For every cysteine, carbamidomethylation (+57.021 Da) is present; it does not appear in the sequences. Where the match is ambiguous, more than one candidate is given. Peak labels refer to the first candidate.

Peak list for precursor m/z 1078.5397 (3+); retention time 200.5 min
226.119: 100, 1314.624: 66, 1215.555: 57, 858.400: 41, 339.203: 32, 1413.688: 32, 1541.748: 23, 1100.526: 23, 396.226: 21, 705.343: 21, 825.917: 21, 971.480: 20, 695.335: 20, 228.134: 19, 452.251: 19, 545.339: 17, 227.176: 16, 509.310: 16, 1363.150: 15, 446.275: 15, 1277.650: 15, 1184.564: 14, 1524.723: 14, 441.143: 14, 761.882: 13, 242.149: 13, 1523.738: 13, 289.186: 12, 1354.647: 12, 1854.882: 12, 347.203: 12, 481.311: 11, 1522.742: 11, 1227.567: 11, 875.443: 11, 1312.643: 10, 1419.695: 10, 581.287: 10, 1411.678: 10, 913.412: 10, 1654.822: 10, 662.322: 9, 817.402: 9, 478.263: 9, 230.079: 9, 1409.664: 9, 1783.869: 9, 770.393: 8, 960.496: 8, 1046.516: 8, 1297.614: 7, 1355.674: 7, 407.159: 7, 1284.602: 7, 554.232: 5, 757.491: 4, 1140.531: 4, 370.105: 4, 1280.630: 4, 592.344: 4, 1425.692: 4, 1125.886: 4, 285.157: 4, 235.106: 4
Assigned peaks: y3+ +AAK at 289.19, y4+ +Y at 452.25, y5+ +E at 581.29, y6+ +N at 695.34, y7+ +Y at 858.40, y8+ +I at 971.48, y9+ +E at 1100.53, y10+ +D at 1215.56, y11+ +V at 1314.62, y12+ +V at 1413.69, y13+ +Q at 1541.75, y14+ +I at 1654.82, y15+ +E at 1783.87, y16+ +A at 1854.88, y22++ at 1227.57, y25++ +GTL at 1363.15, y26++ +L at 1419.70, b4+ at 396.23, b5+ +L at 509.31, b19++ at 960.50, y11-NH3+ at 1297.61, y13-H2O+ at 1523.74, y13-NH3+ at 1524.72, y25-NH3++ at 1354.65, a5+ at 481.31, internal PQ at 226.12, internal QV at 228.13, internal YA at 235.11, internal QL at 242.15, internal LPQ at 339.20, internal YNE at 407.16
Possible peptides:
  GLPQLGTLGAGNHYAEIQVVDEIYNEYAAK, fairly confident, 95%
Modifications: none | Calculated mass: 3232.6041 Da | Precursor mass error: -2.1 ppm | Bonds covered: 17 of 29

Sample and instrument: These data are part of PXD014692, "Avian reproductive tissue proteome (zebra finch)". Source organism: Taeniopygia guttata. The digesting enzyme was trypsin. MS/MS on Q Exactive, fragmentation by HCD.